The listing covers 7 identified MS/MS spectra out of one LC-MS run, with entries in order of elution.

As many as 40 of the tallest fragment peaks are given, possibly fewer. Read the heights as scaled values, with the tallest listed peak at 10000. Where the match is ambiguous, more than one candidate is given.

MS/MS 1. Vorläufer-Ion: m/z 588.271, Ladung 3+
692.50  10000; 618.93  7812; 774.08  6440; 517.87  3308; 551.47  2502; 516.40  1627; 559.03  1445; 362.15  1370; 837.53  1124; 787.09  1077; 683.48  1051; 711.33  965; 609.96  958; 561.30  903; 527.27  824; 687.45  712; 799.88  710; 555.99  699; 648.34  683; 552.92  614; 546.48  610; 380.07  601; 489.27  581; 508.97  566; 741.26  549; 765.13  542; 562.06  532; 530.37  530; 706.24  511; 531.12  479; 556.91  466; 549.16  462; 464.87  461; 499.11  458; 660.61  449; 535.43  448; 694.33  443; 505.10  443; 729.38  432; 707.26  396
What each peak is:
y10++	517.87
y12++	618.93
y13++	692.50
y14++	774.08
y14+++	516.40
b3	380.07
b4	527.27
b6	729.38
b14++	787.09
b15++	837.53
b15+++	559.03
y12-H2O++	609.96
y13-H2O++	683.48
b3-H2O	362.15
b6-H2O	711.33
Assignment: DTYFAMGRGM[Oxidation]QRAATA
Conf.: 85%
Molecular formula: C73H115N23O24S2
Share of listed intensity explained: 71%
Bond coverage: 6 of 15
Protein match: Probable 5-methyltetrahydropteroyltriglutamate--homocysteine methyltransferase (met26, Q9UT19)

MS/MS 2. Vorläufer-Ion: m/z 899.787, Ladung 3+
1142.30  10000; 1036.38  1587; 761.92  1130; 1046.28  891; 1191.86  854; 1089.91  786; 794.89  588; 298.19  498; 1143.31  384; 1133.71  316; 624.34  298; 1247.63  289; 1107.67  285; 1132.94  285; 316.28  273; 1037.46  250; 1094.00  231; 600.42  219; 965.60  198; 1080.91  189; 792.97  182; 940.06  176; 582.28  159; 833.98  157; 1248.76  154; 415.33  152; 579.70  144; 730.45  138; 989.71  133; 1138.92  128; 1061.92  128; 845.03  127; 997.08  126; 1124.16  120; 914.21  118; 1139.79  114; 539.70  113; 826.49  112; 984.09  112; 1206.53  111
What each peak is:
y10	1107.67
y20++	1094.00
y21++	1142.30
y21+++	761.92
y22++	1191.86
y22+++	794.89
b3	316.28
b3-H2O	298.19
y19++ or y9	1036.38
Assignment: DTVVPDSTSEKGFKVAPIMKC[Carbamidomethyl]TLSS
Conf.: 90%
Molecular formula: C116H193N29O40S2
Share of listed intensity explained: 69%
Bond coverage: 4 of 24
Protein match: Dihydrolipoyllysine-residue acetyltransferase component of pyruvate dehydrogenase complex, mitochondrial (lat1, O59816)

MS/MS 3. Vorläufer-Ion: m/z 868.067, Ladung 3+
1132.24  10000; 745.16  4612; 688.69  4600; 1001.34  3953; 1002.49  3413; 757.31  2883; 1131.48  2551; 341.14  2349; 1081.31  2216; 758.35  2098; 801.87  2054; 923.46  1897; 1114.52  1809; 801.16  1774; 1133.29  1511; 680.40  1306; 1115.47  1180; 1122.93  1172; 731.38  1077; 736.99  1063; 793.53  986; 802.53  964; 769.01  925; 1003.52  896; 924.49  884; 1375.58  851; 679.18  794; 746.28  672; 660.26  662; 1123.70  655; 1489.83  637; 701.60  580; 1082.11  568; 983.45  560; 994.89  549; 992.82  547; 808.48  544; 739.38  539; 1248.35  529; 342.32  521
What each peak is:
y3	341.14
y6	660.26
y7	757.31
y9	1001.34
y10	1114.52
b12	1375.58
b12++	688.69
b13++	745.16
b14++	801.16
b16++	923.46
b19++	1081.31
b20++	1131.48
y7-H2O	739.38
y9-H2O	983.45
b12-H2O++	679.18
y10 iso1	1115.47
Assignment: DENIVHC[Carbamidomethyl]SYEAGILEDPSMTPPK
Conf.: 90%
Molecular formula: C111H172N28O40S2
Share of listed intensity explained: 49%
Bond coverage: 7 of 22
Protein match: Argininosuccinate synthase (arg12, O94354)

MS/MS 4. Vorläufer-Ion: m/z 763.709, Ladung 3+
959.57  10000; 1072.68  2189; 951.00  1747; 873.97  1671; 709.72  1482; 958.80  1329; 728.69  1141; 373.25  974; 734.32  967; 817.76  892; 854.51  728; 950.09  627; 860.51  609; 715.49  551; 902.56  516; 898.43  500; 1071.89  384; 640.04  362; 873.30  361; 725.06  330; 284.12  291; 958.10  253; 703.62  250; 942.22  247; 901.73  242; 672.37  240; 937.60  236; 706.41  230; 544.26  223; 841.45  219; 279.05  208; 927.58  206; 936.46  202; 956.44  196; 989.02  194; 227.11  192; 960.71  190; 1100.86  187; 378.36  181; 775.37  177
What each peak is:
y4	373.25
y6	544.26
y9	841.45
b2	279.05
b11++	725.06
b14++	873.30
b16++	958.80
b18++	1071.89
b19+++	734.32
b16-H2O++	950.09
Assignment: DYVLKYKDYLM[Oxidation]TPVGNPEGA
Conf.: 90%
Molecular formula: C104H157N23O33S
Share of listed intensity explained: 18%
Bond coverage: 6 of 19
Protein match: Fructose-bisphosphate aldolase (fba1, P36580)

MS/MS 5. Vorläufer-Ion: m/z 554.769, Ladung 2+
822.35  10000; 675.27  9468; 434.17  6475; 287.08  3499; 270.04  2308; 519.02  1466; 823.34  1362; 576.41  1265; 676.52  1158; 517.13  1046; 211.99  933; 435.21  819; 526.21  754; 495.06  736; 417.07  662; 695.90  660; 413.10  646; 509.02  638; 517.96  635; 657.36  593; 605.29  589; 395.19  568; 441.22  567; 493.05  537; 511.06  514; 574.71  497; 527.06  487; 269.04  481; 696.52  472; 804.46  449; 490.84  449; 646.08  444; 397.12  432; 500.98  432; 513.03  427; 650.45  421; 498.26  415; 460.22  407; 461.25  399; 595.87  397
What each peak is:
y3	287.08
y4	434.17
b4	413.10
b5	576.41
b6	675.27
b7	822.35
y3-H2O	269.04
y3-NH3	270.04
y4-NH3	417.07
b4-H2O	395.19
b6-H2O	657.36
b7-H2O	804.46
y4 iso1	435.21
b7 iso1	823.34
Assignment: DPSLYVFPNG
Conf.: 90%
Molecular formula: C52H73N11O16
Share of listed intensity explained: 71%
Bond coverage: 4 of 9
Protein match: Putative ATP-dependent RNA helicase ste13 (ste13, Q09181)

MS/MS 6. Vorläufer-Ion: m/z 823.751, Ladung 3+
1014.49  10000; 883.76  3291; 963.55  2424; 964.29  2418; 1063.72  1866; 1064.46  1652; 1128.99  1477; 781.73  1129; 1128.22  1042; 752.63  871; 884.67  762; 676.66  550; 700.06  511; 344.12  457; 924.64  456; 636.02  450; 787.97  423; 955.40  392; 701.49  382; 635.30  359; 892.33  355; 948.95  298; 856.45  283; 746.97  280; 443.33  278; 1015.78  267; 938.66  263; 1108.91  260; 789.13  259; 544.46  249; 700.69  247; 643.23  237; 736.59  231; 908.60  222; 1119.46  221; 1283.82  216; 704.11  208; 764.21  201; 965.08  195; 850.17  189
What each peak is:
y13++	635.30
y14++	700.06
y15++	781.73
y17++	883.76
y18++	963.55
y19++	1014.49
y20++	1063.72
y21++	1128.22
y21+++	752.63
b3	344.12
b4	443.33
b5	544.46
Assignment: DVEVTC[Carbamidomethyl]FGYEGINAIKAALKAAE
Conf.: 90%
Molecular formula: C109H173N27O36S
Share of listed intensity explained: 63%
Bond coverage: 8 of 22
Protein match: Eukaryotic translation initiation factor 2 subunit alpha (tif211, P56286)

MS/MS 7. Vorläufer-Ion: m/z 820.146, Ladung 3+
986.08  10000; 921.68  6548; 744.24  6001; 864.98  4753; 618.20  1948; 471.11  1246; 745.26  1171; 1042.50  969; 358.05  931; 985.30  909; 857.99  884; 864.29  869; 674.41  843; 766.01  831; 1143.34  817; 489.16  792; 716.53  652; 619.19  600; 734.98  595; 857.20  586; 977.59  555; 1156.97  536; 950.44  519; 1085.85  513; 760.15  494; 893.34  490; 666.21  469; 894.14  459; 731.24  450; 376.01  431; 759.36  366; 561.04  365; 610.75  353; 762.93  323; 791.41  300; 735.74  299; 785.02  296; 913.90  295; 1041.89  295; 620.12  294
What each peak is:
y12++	674.41
y16++	864.98
y18++	986.08
y19++	1042.50
y20++	1085.85
y21++	1143.34
b3	376.01
b4	489.16
b5	618.20
b21++	1156.97
b3-H2O	358.05
b4-H2O	471.11
b5 iso1	619.19
Assignment: [Acetyl]-MDSIELIPGLPGPGRRLLQLLK
Conf.: 90%
Molecular formula: C111H192N30O30S
Share of listed intensity explained: 49%
Bond coverage: 8 of 21
Protein match: Uncharacterized protein C18.17c (SPCC18.17c, O74867)

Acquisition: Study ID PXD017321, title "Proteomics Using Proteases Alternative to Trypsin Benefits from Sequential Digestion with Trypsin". This one is from Schizosaccharomyces pombe OY26. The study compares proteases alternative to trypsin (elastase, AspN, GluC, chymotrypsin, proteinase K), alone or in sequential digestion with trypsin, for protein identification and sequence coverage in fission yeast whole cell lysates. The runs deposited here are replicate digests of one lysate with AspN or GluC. Sample details: strain: oy26; material: whole cell lysate; extract: in-gel digest with AspN. Protease: Asp-N. Acquired on LTQ Orbitrap Elite with CID. Fragment tolerance: 0.5 m/z.